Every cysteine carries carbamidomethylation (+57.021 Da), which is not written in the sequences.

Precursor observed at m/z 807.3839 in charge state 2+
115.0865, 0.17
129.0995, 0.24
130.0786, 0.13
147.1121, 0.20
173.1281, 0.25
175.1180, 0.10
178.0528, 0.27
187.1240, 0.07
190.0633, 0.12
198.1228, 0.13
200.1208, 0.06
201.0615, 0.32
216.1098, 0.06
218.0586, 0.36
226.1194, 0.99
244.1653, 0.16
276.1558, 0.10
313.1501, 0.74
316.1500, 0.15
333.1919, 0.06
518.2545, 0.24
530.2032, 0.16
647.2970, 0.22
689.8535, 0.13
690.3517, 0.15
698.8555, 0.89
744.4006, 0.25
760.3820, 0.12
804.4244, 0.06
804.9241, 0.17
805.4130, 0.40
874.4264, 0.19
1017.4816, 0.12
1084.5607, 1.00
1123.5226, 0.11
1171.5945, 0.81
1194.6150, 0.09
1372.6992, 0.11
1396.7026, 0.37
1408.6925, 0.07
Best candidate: GCPQSPLNIEGNAEK (prob. 99%)
Modifications: only the fixed ones; Theoretical neutral mass: 1612.7515 Da; Matched intensity: 67%; Bond coverage: 9 of 14; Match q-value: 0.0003
Marked peaks: y10 = 1084.56, internal-PQ = 226.12, y13 2+ = 698.86, y11 = 1171.59, internal-PQS = 313.15, y13 = 1396.70, b2 = 218.06, y5 = 518.25, y6 = 647.30, y1 = 147.11, y8 = 874.43, b5 = 530.20, y13-H2O 2+ isotope = 690.35, internal-PQ-CO = 198.12, y13-H2O 2+ = 689.85, a2 = 190.06, y7 = 760.38, y2 = 276.16

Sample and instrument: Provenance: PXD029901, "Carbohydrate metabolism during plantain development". The sample was prepared from Musa AAB Group. Conditions of this sample: material: fruit pulp; extract: phenol extraction, ammonium acetate precipitation, tryptic digest. For digestion, trypsin was used. Note that the instrument was Q Exactive.